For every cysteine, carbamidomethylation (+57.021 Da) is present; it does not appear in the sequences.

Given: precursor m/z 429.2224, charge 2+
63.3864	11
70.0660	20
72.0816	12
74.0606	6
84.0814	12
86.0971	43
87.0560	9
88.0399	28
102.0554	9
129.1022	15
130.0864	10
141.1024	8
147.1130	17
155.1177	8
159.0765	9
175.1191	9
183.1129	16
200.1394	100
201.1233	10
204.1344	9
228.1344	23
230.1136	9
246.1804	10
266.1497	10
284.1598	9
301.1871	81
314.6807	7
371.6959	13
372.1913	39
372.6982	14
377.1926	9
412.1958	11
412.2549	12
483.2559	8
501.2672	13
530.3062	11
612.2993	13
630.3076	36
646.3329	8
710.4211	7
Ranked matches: no peptide assigned

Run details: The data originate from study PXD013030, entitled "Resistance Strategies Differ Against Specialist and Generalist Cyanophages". Sample conditions: organism: Synechococcus; treatment: cyanophage infection. Digestion: trypsin. Instrument: Q Exactive, HCD.